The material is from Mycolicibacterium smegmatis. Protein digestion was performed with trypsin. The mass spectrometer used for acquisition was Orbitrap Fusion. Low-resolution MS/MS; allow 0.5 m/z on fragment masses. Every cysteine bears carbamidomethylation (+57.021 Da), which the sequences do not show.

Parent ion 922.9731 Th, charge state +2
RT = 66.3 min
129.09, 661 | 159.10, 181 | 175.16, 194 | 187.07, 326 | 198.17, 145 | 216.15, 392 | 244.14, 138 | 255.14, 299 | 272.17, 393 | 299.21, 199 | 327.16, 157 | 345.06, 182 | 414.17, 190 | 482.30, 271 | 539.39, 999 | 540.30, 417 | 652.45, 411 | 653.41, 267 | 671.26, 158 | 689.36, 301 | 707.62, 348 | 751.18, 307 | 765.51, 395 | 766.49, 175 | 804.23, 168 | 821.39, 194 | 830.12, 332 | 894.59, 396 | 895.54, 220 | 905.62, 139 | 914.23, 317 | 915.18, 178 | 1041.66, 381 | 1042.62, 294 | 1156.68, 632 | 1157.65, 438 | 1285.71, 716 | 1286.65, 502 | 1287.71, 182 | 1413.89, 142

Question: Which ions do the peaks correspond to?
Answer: 175.16: y1, 272.17: y2, 482.30: y4, 539.39: y5, 652.45: y6, 765.51: y7, 894.59: y8, 1041.66: y9, 1156.68: y10, 1285.71: y11, 1413.89: y12, 707.62: y12^2, 751.18: y13^2, 830.12: y15^2, 187.07: b2, 244.14: b3, 345.06: b4, 689.36: b7, 804.23: b8, 255.14: y2-17, 327.16: b4-18, 414.17: b5-18, 671.26: b7-18, 159.10: a2, 216.15: a3, 914.23: prec-18^2, 540.30: y5 iso1, 766.49: y7 iso1, 895.54: y8 iso1, 1042.62: y9 iso1, 1157.65: y10 iso1, 1286.65: y11 iso1

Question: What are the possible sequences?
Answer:
* GEGTSKEDFEILGPLPR (99%)

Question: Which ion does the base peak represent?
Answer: The identity of the m/z 539.39 peak is y5: the last 5 residues (GPLPR), charge 1+.